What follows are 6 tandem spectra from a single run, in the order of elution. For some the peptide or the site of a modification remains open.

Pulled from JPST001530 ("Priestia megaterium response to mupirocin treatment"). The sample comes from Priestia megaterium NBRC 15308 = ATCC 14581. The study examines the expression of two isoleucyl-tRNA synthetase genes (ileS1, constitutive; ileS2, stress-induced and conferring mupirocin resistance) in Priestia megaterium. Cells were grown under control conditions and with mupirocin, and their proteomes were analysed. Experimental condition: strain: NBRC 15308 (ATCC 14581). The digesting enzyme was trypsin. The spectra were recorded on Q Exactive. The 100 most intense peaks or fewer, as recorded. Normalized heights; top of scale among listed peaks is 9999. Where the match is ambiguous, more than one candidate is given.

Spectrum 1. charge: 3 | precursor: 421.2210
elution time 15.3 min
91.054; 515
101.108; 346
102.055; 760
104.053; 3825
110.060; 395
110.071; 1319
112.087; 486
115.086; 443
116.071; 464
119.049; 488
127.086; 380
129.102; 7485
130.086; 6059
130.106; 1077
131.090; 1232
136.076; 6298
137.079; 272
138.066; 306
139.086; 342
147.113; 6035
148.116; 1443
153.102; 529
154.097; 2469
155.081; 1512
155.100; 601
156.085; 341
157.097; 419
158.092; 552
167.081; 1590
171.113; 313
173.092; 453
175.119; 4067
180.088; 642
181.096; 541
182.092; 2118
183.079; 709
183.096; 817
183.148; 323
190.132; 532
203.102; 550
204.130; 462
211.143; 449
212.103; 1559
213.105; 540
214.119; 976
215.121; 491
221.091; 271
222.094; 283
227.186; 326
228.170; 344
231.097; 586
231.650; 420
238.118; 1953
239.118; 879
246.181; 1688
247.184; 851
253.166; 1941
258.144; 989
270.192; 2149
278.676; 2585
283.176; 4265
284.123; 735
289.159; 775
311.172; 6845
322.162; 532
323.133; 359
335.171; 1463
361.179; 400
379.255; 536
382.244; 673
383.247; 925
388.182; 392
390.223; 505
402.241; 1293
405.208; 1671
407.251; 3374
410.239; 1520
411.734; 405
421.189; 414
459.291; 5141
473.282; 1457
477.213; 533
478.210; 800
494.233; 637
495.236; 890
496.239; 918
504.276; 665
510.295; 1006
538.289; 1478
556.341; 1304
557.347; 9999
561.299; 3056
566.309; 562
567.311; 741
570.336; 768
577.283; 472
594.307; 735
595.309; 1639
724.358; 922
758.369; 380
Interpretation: LRHMYGVTER
Confidence: 99%
Other candidates: none
Chemical formula: C54H88N18O15S; Error: +1.1 ppm; Backbone bonds with an ion: 7 of 9; Protein: Small ribosomal subunit protein uS4 (rpsD, A0A0B6A8F5); Residues: 57-66; Protein's organism: Priestia megaterium
Fragment assignments: 136.076 [imm. Y], 175.119 [y1], 104.053 [imm. M], 407.251 [b3], 561.299 [y5], 270.192 [b2], 253.166 [b2-NH3], 405.208 [y3], 538.289 [b4], 110.071 [imm. H], 510.295 [a4], 258.144 [int. GVT], 724.358 [y6], 102.055 [imm. E], 504.276 [y4], 158.092 [y1-NH3], 379.255 [a3], 390.223 [b3-NH3], 112.087 [imm. R-NH3], 204.130 [b3++], 388.182 [y3-NH3], 127.086 [b2-NH3++], 758.369 [b6], 137.079 [imm. Y isotope]

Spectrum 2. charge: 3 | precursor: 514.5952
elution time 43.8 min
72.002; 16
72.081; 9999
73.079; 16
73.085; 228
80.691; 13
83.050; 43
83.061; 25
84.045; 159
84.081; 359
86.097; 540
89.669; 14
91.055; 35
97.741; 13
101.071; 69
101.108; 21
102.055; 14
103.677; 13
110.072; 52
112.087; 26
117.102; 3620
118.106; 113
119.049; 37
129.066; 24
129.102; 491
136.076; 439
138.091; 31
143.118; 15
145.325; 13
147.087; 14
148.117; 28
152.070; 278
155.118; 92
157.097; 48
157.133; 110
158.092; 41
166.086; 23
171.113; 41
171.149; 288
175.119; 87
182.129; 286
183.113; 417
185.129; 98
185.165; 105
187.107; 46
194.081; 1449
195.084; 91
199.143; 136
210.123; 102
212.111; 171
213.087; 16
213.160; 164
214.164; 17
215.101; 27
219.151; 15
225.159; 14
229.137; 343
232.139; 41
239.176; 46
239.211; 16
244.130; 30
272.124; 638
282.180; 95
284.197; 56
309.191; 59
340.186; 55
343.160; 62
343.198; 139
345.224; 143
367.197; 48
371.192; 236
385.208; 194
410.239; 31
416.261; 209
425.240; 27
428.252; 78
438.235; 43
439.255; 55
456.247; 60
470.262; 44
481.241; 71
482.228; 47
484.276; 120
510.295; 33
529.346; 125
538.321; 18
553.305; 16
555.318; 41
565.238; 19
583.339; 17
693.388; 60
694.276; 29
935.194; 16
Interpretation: HQSPDEYGVIAIGR
Confidence: 60%
Other candidates: none
Fragment assignments: 72.081 [imm. V], 86.097 [imm. L/I], 129.102 [int. GV-CO], 136.076 [imm. Y], 73.085 [imm. V isotope], 416.261 [y4], 213.160 [int. VI], 84.045 [imm. E-H2O], 345.224 [y3], 529.346 [y5], 157.133 [int. IA-CO], 185.165 [int. VI-CO], 185.129 [int. IA], 175.119 [y1], 101.071 [imm. Q], 284.197 [int. VIA], 110.072 [imm. H], 157.097 [int. GV], 158.092 [y1-NH3], 171.113 [int. IG], 232.139 [y2], 694.276 [b6], 112.087 [imm. R-NH3], 565.238 [b5], 214.164 [int. VI isotope], 213.087 [int. PD], 143.118 [int. IG-CO], 102.055 [imm. E]

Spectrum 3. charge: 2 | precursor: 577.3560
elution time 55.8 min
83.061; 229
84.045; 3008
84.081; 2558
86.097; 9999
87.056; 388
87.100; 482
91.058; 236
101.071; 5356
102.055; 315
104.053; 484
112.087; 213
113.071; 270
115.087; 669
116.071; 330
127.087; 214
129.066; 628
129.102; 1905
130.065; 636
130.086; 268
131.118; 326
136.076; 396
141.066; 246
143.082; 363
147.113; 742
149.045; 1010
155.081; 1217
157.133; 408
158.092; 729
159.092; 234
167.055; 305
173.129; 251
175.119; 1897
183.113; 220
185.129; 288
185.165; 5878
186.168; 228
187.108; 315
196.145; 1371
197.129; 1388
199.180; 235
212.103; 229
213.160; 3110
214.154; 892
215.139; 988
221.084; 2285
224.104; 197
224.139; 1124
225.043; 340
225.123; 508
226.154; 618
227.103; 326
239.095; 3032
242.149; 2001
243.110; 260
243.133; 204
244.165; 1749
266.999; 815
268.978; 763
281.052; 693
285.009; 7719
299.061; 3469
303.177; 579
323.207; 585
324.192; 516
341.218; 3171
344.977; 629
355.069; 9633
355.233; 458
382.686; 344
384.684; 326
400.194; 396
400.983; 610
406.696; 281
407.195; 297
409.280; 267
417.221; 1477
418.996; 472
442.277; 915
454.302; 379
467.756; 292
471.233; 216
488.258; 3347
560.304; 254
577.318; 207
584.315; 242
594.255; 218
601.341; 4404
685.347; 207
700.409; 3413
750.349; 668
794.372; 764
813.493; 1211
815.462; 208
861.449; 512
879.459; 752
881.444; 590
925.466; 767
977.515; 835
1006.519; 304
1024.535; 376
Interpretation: VLQLVIANGAR
Confidence: 99%
Other candidates: none
Chemical formula: C51H92N16O14; Error: -0.4 ppm; Backbone bonds with an ion: 8 of 10; Protein: tRNA modification GTPase MnmE (trmE, A0A0B6A840); Residues: 101-111; Protein's organism: Priestia megaterium
Fragment assignments: 86.097 [imm. L/I], 185.165 [a2], 101.071 [imm. Q], 601.341 [y6], 700.409 [y7], 488.258 [y5], 341.218 [b3], 213.160 [b2], 84.045 [imm. Q-NH3], 175.119 [y1], 417.221 [y4], 813.493 [y8], 158.092 [y1-NH3], 323.207 [b3-H2O], 303.177 [y3], 324.192 [b3-NH3], 87.100 [imm. L/I isotope], 355.233 [int. LQL], 400.194 [y4-NH3], 87.056 [imm. N], 454.302 [b4], 243.110 [int. ANG], 584.315 [y6-NH3], 186.168 [a2 isotope], 471.233 [y5-NH3], 112.087 [imm. R-NH3]

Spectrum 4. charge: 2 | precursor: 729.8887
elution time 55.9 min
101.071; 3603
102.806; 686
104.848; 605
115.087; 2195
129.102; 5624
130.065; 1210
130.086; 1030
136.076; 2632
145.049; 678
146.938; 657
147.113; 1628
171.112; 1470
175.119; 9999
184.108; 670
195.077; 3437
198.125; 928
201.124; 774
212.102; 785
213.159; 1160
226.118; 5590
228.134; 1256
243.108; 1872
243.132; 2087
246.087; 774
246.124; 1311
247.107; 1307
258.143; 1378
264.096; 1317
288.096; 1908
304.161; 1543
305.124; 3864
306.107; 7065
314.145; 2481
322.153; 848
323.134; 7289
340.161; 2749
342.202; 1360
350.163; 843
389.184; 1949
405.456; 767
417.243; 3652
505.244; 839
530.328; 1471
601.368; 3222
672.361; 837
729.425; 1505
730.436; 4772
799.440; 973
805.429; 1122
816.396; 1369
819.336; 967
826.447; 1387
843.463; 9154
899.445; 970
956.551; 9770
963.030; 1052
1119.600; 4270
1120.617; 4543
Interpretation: NPQYINQAILER
Confidence: 99%
Other candidates: none
Chemical formula: C64H103N19O20; Error: +0.1 ppm; Backbone bonds with an ion: 9 of 11; Protein: Glutamate dehydrogenase (BG04_4022, A0A0B6AX51); Residues: 54-65; Protein's organism: Priestia megaterium
Fragment assignments: 175.119 [y1], 956.551 [y8], 843.463 [y7], 323.134 [b3-NH3], 226.118 [int. PQ], 417.243 [y3], 101.071 [imm. Q], 195.077 [b2-NH3], 601.368 [y5], 340.161 [b3], 136.076 [imm. Y], 314.145 [int. NQA], 243.132 [int. LE], 389.184 [int. PQY], 243.108 [int. NQ], 304.161 [y2], 530.328 [y4], 826.447 [y7-NH3], 228.134 [int. IN], 198.125 [int. PQ-CO], 322.153 [b3-H2O], 212.102 [b2], 184.108 [a2]

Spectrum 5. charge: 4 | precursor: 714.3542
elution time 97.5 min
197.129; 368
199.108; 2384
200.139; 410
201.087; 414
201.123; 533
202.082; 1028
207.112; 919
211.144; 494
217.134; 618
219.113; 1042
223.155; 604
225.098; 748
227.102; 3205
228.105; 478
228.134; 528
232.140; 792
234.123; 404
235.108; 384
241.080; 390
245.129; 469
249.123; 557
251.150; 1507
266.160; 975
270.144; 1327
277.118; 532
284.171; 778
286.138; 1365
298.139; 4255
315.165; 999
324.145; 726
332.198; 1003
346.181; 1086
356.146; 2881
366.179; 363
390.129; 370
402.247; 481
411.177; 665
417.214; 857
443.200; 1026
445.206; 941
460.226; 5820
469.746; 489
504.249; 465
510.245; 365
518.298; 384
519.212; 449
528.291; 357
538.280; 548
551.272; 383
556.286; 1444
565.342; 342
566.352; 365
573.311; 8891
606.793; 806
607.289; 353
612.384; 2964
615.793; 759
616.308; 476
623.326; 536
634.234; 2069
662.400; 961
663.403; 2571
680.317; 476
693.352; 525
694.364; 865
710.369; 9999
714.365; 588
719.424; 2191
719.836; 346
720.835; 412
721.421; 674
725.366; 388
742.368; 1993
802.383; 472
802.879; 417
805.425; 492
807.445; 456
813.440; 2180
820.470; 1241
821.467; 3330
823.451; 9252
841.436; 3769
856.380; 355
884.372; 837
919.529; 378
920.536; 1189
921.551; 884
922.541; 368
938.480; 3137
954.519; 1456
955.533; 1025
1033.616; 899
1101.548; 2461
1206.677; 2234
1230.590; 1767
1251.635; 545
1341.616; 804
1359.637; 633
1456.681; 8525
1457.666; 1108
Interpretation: FALSHWVLPAEFPEEYDLHINNGR
Confidence: 99%
Other candidates: none
Chemical formula: C133H188N34O37; Error: +0.1 ppm; Backbone bonds with an ion: 18 of 23; Protein: Formate dehydrogenase, alpha subunit (BG04_2031, A0A0B6AIB3); Residues: 807-830; Protein's organism: Priestia megaterium
Fragment assignments: 710.369 [y6], 823.451 [y7], 573.311 [y5], 1456.681 [y12], 460.226 [y4], 298.139 [int. PAE], 841.436 [b7], 227.102 [int. PE], 938.480 [y8], 356.146 [int. PEE], 1101.548 [y9], 199.108 [int. PE-CO], 813.440 [a7], 634.234 [int. PEEYD], 742.368 [b6], 1230.590 [y10], 251.150 [int. LH], 954.519 [b8], 556.286 [b5], 346.181 [y3], 219.113 [b2], 443.200 [y4-NH3], 332.198 [b3], 445.206 [int. PAEF], 606.793 [y10-H2O++], 1341.616 [y11-H2O], 232.140 [y2], 615.793 [y10++], 225.098 [int. SH], 324.145 [int. HW], 411.177 [int. SHW], 1359.637 [y11], 217.134 [int. FP-CO], 223.155 [int. LH-CO], 249.123 [int. EF-CO], 538.280 [b5-H2O], 1251.635 [b11], 201.123 [int. LS], 277.118 [int. EF], 228.134 [int. IN], 693.352 [y6-NH3], 211.144 [int. LP], 469.746 [y8++], 228.105 [int. PE isotope], 680.317 [y11++], 802.383 [y13++], 245.129 [int. FP], 519.212 [int. PEEY], 802.879 [y13++ isotope], 201.087 [int. AE], 200.139 [int. IN-CO], 551.272 [y9++], 510.245 [int. SHWV], 366.179 [int. DLH], 528.291 [a5], 607.289 [y10-H2O++ isotope], 719.836 [y12-H2O++]
Further peaks fit a co-eluting peptide: TSVSNIFAIGDIVTGPPLAHK, charge 3, m/z 713.06; its peaks: 284.171 [y2], 565.342 [y5], 662.400 [y6], 719.424 [y7], 820.470 [y8], 919.529 [y9]

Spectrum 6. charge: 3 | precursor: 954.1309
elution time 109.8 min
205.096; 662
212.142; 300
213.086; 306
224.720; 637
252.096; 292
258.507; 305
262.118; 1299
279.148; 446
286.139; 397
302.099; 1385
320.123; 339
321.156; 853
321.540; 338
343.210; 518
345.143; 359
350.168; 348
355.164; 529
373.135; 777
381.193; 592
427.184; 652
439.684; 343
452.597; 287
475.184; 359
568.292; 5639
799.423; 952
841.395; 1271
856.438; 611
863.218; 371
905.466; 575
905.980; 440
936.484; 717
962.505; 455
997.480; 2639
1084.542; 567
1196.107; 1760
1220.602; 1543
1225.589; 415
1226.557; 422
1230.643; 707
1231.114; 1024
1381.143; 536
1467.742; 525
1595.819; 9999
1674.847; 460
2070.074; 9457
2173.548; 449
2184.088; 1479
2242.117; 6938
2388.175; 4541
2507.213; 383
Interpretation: VGEDAFGDFLVDTLREVGVGTDMVYR
Confidence: 90%
Other candidates: none
Chemical formula: C126H194N32O42S; Error: -1.4 ppm; Backbone bonds with an ion: 9 of 25; Protein: PfkB carbohydrate kinase family protein (BG04_3460, A0A0B6AK37); Residues: 57-82; Protein's organism: Priestia megaterium
Fragment assignments: 1595.819 [y14], 2070.074 [y18], 2242.117 [y20], 568.292 [y4], 997.480 [y9], 302.099 [int. GED], 841.395 [y7], 321.156 [y2-NH3], 373.135 [int. GEDA], 205.096 [int. FG], 905.466 [y16++], 1084.542 [y19-NH3++], 1225.589 [y11], 286.139 [b3], 320.123 [int. FGD]